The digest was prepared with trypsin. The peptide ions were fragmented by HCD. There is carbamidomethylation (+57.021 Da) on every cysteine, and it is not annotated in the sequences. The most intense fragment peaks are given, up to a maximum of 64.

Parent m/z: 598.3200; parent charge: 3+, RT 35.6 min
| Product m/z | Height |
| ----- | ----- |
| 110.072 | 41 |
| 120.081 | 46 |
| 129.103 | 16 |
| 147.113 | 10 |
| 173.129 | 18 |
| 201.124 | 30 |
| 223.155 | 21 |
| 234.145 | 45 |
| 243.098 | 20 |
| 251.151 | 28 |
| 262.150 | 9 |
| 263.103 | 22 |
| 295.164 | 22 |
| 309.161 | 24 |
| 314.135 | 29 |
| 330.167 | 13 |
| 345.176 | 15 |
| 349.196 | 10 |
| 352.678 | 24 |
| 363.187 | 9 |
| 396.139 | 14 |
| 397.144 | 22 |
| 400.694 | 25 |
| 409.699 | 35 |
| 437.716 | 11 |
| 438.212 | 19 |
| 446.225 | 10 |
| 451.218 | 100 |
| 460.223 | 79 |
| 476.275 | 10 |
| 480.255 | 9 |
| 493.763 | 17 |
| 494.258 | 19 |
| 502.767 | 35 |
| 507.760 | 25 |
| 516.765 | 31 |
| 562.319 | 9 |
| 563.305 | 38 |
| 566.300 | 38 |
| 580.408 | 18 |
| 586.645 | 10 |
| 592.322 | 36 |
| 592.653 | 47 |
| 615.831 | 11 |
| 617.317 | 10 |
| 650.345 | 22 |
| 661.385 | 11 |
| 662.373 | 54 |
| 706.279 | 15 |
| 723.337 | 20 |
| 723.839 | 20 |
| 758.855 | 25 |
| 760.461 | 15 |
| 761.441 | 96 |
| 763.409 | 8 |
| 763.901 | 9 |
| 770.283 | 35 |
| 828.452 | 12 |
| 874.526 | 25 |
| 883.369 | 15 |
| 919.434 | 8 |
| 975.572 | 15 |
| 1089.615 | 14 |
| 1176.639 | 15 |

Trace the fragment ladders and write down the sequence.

Neutral precursor mass: 1791.938 Da, from m/z 598.3200 at charge 3+.

From the C-terminus, the y series, with water plus one proton (19.018) as its origin:
y1 147.113: +128.095 = K
y2 234.145: +87.032 = S
y3 363.187: +129.042 = a gap consistent with E
y4 476.275: +113.088 = L/I
y5 563.305: +87.030 = S
y6 662.373: +99.068 = V
y7 761.441: +99.068 = V
y8 874.526: +113.085 = L/I
y9 975.572: +101.046 = T
y10 1089.615: +114.043 = N
y11 1176.639: +87.024 = S
Whole peptide (MH+) minus the last y ion: 616.31 = an unassigned stretch

b series (read from the N-terminus; start 1.007, a proton):
b2 251.151: +250.144 = possibly H + L/I
b4 480.255: +229.104 = possibly Q + T
b5 617.317: +137.062 = H
b(n) 919.434: +302.117 = an unassigned stretch

Together the steps give <gap 250.144><gap 229.104>HSNTLVVSL<gap 129.042>SK, with each open stretch written as its mass. Leu and Ile weigh the same, so both are written L.

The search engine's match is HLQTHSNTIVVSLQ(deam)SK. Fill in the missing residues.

250.144 Da is HL, whose residues add up to 250.143.
229.104 Da is QT, whose residues add up to 229.106.
129.042 Da is Q(deam), whose residues add up to 129.043.
The peptide's calculated mass is 1791.948 Da.

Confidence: very likely
Labelled peaks: 110.072 [imm H]; 129.103 [y1-H2O+]; 147.113 [y1+]; 173.129 [int SL-CO]; 201.124 [int SL]; 223.155 [a2+]; 234.145 [y2+]; 251.151 [b2+]; 309.161 [b5++]; 330.167 [int SLQ(deam)]; 345.176 [y3-H2O+]; 352.678 [b6++]; 363.187 [y3+]; 400.694 [b7-H2O++]; 409.699 [b7++]; 451.218 [b8-H2O++]; 460.223 [b8++]; 476.275 [y4+]; 480.255 [b4+]; 507.760 [b9-H2O++]; 516.765 [b9++]; 563.305 [y5+]; 566.300 [b10++]; 592.322 [prec-H2O+++]; 592.653 [prec-NH3+++]; 615.831 [b11++]; 617.317 [b5+]; 650.345 [b12-H2O++]; 662.373 [y6+]; 761.441 [y7+]; 828.452 [y15++]; 874.526 [y8+]; 919.434 [b8+]; 975.572 [y9+]; 1089.615 [y10+]; 1176.639 [y11+]